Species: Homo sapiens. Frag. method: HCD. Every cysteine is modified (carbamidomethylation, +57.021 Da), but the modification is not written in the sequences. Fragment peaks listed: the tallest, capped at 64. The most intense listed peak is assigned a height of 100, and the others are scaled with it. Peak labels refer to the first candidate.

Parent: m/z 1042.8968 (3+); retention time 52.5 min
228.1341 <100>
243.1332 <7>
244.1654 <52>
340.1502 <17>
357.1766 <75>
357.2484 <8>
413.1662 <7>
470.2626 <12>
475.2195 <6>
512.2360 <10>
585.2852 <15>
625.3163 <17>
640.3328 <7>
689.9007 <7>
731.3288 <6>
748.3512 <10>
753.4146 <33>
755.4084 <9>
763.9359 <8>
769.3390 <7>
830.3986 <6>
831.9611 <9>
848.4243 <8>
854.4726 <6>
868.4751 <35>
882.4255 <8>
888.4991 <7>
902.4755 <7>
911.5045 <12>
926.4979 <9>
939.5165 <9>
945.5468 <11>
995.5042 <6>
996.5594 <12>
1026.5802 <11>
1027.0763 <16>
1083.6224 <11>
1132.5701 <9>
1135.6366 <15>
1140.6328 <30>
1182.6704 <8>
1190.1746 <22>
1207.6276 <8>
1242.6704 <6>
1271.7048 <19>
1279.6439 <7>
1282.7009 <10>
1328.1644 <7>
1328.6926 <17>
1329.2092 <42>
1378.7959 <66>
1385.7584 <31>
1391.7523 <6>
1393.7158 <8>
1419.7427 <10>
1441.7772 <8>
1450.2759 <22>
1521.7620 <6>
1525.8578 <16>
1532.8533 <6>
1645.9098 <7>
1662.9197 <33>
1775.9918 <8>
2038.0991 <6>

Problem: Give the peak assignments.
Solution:
228.1341  b2
357.1766  b3
1378.7959  y13
244.1654  y2
1329.2092  y23 2+
868.4751  y8
753.4146  y7-H2O
1662.9197  y15
1385.7584  y24 2+
1140.6328  y20 2+
1190.1746  y21 2+
1450.2759  y25 2+
1271.7048  y22 2+
625.3163  internal PGEEVI
340.1502  b3-NH3
1027.0763  y18 2+ iso1
1525.8578  y14
585.2852  b5
470.2626  b4
996.5594  y9
1026.5802  y18 2+
512.2360  internal PGEEV
748.3512  b6
831.9611  y15 2+
1182.6704  y11
1441.7772  y25-NH3 2+
1775.9918  y16
357.2484  y3
689.9007  y13 2+
888.4991  y16 2+
413.1662  internal PGEE
243.1332  internal LQ(+0.98)
1645.9098  y15-NH3
830.3986  b7-NH3
731.3288  b6-NH3

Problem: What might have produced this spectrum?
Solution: NLQ(+0.98)LDYVDLYLIHFPVSVKPGEEVIPK (confidence 99%)